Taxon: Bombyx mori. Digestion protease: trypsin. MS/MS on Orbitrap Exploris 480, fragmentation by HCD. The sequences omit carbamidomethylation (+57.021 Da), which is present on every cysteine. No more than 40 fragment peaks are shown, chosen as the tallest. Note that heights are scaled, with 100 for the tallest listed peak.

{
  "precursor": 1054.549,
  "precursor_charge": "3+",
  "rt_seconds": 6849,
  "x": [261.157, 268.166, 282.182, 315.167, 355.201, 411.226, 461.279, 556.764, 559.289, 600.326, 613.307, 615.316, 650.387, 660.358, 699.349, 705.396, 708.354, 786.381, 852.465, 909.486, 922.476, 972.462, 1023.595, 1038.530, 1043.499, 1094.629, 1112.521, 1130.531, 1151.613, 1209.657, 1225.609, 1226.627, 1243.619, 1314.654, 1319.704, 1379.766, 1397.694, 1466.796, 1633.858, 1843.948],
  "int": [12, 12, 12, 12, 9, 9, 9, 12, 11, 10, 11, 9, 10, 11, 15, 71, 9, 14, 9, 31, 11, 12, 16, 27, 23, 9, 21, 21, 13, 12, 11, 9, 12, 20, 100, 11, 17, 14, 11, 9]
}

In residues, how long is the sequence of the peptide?
29 residues.

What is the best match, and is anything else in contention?
YVLHSADWASLATISNLPAIEGFPFTNVK
Confidence: confident

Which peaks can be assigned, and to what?
461.279 is y4 | 705.396 is y6 +PF | 852.465 is y7 +F | 909.486 is y8 +G | 1038.530 is y9 +E | 1151.613 is y10 +I | 1319.704 is y12 +PA | 660.358 is y12^2+ | 1633.858 is y15 +SNL | 786.381 is b7 | 972.462 is b8 +W | 1043.499 is b9 +A | 1130.531 is b10 +S | 1243.619 is b11 +L | 1314.654 is b12 +A | 708.354 is b13^2+ +T | 1112.521 is b10-18 | 556.764 is b10-18^2+ | 1225.609 is b11-18 | 613.307 is b11-18^2+ | 1397.694 is b13-18 | 699.349 is b13-18^2+ | 282.182 is internal LPA | 315.167 is internal ISN | 411.226 is internal PAIE | 559.289 is internal PFTNV | 615.316 is internal PAIEGF

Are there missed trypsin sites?
Zero missed sites.

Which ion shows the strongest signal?
The annotation at m/z 1319.704 is y12, which stands for the last 12 residues (PAIEGFPFTNVK), charge 1+.

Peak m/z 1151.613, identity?
The ion at m/z 1151.613 is y10, corresponding to the last 10 residues (IEGFPFTNVK), charge 1+.